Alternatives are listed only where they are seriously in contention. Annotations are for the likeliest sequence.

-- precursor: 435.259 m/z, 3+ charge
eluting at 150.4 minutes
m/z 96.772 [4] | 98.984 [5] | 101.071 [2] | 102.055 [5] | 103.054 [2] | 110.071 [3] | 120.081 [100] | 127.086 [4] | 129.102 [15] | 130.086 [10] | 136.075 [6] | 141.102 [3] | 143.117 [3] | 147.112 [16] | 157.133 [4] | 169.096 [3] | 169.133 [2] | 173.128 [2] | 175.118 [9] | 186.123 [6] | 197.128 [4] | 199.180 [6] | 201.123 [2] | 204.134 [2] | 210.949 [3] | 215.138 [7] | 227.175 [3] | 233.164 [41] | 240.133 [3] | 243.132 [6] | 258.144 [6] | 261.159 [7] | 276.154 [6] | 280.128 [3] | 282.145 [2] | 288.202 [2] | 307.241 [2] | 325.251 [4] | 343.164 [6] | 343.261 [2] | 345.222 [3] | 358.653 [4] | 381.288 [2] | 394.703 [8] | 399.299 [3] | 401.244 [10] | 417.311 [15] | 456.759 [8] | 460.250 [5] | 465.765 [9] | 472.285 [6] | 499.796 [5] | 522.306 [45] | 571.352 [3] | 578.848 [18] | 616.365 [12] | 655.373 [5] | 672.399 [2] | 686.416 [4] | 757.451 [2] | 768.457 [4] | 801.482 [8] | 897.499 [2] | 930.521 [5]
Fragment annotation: y1 +K 147.112, y2 +E 276.154, y6 616.365, y7 +K[Carbamidomethyl] 801.482, y7++ 401.244, y8 +E 930.521, y8++ 465.765, y9++ +L 522.306, y10++ +L 578.848, b2 +FL 261.159, y1-H2O 129.102, y1-NH3 130.086, y2-H2O 258.144, y8-H2O++ 456.759, a2 233.164, internal-LL-CO 199.180, internal-LE-CO 215.138, internal-LL 227.175, internal-LE 243.132, E immonium 102.055, F immonium 120.081
Proposed peptides:
* FLLEK[Carbamidomethyl]GGLLEK | 70%
Observed mass: 1302.755 Da

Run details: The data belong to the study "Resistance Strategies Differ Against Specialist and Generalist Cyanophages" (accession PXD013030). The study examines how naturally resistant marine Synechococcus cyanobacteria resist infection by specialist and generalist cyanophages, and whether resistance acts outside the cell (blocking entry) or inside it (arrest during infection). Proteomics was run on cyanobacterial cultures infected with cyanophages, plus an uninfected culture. Proteolytic enzyme: trypsin. Instrument: Q Exactive; fragmentation: HCD.